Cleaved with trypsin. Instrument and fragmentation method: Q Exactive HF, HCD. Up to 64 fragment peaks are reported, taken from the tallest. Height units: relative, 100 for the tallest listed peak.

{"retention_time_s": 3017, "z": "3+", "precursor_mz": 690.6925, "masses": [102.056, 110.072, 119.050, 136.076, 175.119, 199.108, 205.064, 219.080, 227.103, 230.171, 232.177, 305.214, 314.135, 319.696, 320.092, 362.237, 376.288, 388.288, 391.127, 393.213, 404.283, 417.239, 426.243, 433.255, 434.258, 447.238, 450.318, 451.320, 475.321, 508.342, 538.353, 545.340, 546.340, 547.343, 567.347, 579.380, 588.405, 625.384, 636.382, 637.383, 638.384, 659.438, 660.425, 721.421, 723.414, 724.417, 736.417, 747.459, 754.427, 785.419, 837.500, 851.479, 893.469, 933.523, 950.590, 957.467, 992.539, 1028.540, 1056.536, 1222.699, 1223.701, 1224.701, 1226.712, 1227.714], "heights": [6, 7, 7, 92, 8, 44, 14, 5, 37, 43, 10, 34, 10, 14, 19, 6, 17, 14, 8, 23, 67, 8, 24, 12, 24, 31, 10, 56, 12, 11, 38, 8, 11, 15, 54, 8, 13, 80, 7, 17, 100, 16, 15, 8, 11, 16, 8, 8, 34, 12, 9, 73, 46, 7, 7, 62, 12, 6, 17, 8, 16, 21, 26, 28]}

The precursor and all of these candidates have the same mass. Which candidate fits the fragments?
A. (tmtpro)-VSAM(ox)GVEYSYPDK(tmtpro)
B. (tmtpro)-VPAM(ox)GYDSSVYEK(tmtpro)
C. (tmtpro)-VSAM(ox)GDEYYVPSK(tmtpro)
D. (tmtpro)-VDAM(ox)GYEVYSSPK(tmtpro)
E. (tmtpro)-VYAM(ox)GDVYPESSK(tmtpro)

Option: E; peptide: (tmtpro)-VYAM(ox)GDVYPESSK(tmtpro). Count of matched b and y ions: 2 for A, 2 for B, 3 for C, 3 for D and 12 for E.

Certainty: confident
Fragment matches: b3 = 638.384 | immonium Y = 136.076 | y3 = 625.384 | y5 = 851.479 | b1 = 404.283 | b6 = 957.467 | y1 = 451.320 | b2 = 567.347 | b6-CH4SO = 893.469 | int PE-CO = 199.108 | y2 = 538.353 | int PE = 227.103 | y4 = 754.427 | whole tag = 305.214 | y5(2+) = 426.243 | int M(ox)GD = 320.092 | b7 = 1056.536 | a1 = 376.288 | int M(ox)G = 205.064 | b4 = 785.419 | b7-CH4SO = 992.539 | int PES = 314.135 | y4-H2O = 736.417 | int AM(ox)GD = 391.127 | b4-CH4SO = 721.421 | y5-H2O(2+) = 417.239 | a7 = 1028.540 | immonium E = 102.056 | int AM(ox) = 219.080